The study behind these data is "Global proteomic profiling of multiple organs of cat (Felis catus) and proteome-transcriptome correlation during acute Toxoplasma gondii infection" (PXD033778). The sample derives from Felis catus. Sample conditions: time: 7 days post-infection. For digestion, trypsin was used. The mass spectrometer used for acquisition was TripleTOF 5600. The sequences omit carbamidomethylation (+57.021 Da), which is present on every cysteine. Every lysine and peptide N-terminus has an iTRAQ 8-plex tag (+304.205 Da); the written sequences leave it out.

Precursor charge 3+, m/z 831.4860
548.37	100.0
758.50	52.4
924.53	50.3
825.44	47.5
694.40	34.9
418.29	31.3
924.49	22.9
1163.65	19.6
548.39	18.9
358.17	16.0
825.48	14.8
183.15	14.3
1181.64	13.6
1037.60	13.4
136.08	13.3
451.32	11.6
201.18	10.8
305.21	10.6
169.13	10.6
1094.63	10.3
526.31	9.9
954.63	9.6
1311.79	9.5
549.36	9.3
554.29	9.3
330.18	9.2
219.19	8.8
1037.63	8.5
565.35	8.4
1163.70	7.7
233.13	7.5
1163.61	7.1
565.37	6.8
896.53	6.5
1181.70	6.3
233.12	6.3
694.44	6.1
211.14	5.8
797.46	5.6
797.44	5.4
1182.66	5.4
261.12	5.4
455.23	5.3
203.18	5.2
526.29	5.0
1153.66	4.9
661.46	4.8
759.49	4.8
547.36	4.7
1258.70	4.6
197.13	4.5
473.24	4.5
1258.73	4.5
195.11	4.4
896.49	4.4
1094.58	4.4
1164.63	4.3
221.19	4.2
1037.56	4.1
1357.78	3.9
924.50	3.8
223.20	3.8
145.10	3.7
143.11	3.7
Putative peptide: LFEMVLGSPPYPVPLPK
How sure: very high, 99%
PTMs: only the fixed ones; Chemical formula: C106[13C]14H190N24[15N]2O28S; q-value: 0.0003; From protein: MICOS complex subunit MIC60 (IMMT, A0ABI7VZU1); Protein's organism: Felis catus; Neutral mass: 2491.436 Da
Interpreted peaks: 136.08 = imm. Y; 169.13 = internal-PV-CO; 183.15 = internal-PL-CO; 195.11 = internal-PP; 197.13 = internal-PV; 211.14 = internal-PL; 261.12 = internal-PY; 358.17 = internal-PPY; 418.29 = b1; 451.32 = y1; 455.23 = internal-PPYP; 547.36 = b2-H2O; 548.37 = y2; 554.29 = internal-PPYPV; 565.37 = b2; 661.46 = y3; 694.40 = b3; 758.50 = y4; 825.44 = b4; 825.48 = precursor-H2O+++; 924.53 = b5; 954.63 = y6; 1037.60 = b6; 1094.63 = b7; 1153.66 = a8; 1163.65 = b8-H2O; 1181.64 = b8; 1311.79 = y9